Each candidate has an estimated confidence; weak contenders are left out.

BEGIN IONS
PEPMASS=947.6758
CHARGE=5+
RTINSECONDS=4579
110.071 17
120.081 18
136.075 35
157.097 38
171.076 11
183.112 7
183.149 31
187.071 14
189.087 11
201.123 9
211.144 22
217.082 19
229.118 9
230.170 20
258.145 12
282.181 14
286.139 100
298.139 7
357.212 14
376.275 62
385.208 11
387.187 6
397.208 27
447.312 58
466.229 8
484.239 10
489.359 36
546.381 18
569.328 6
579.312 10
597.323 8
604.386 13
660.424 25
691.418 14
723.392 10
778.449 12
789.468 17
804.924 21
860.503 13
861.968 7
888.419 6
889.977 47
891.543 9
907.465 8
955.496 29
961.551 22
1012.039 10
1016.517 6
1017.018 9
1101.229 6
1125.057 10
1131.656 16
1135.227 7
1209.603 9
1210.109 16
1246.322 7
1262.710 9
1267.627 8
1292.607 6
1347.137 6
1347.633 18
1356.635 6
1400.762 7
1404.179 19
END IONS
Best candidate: TDYDNFLMAHLINEK(+229.16)DGETFQLMGLYGREPDLSSDIK(+229.16), high, 90%
Calculated mass: 4733.3399 Da | Error: +0.6 ppm | Explained intensity: 39% | Cleavages seen: 12 of 36 | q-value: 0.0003 | Neutral mass: 4733.343 Da | Residues the ladder does not order: T1-D2, Y3-F20, G24-L25, G27-L32
Matched peaks: [(376.275, "y1"), (489.359, "y2"), (604.386, "y3"), (691.418, "y4"), (778.449, "y5"), (723.392, "y11²⁺"), (804.924, "y12²⁺"), (889.977, "y14²⁺"), (955.496, "y15²⁺"), (1012.039, "y16²⁺"), (217.082, "b2"), (1292.607, "b20²⁺"), (1356.635, "b21²⁺"), (1347.633, "b21-H2O²⁺"), (1404.179, "b22-H2O²⁺"), (189.087, "a2"), (110.071, "imm(H)"), (120.081, "imm(F)"), (136.075, "imm(Y)"), (230.170, "whole tag")]

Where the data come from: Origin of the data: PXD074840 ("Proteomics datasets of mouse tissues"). Source species: Mus musculus. Recorded for this sample: strain: C57BL/6N; sex: male and female mixed in TMT set. The enzyme used for digestion was trypsin. Precursors were fragmented using HCD; instrument: Orbitrap Exploris 240.